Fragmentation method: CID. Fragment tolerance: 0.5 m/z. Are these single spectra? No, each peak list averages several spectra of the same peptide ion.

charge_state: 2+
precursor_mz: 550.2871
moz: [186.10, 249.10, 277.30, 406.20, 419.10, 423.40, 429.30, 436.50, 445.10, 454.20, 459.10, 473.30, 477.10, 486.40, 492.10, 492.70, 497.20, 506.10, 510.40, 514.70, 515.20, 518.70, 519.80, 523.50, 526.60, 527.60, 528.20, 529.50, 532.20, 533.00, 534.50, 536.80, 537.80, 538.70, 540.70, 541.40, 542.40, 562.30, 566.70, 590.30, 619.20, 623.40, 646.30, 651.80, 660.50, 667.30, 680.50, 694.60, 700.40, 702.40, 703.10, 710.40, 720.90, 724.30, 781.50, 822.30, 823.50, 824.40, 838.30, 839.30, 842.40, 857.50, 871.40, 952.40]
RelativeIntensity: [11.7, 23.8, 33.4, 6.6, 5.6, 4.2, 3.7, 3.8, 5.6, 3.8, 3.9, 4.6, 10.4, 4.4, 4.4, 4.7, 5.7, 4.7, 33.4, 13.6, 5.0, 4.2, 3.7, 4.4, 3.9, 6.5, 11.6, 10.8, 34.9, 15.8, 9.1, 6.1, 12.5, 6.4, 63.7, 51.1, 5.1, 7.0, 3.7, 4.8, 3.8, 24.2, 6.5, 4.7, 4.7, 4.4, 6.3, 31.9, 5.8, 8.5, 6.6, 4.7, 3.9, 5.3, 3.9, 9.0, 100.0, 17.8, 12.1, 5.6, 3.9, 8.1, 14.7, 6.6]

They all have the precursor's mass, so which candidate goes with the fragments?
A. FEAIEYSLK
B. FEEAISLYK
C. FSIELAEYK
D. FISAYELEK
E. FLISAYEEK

Option: B; peptide: FEEAISLYK. Match counts for b and y ions: 6 for A, 10 for B, 5 for C, 6 for D and 5 for E.

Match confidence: 99%
Assignments: 249.10 (a2), 277.30 (b2), 423.40 (y3), 477.10 (b4 or y8(2+)), 510.40 (y4), 541.40 (parent-H2O(2+)), 590.30 (b5), 623.40 (y5), 694.60 (y6), 823.50 (y7), 824.40 (y7 13C)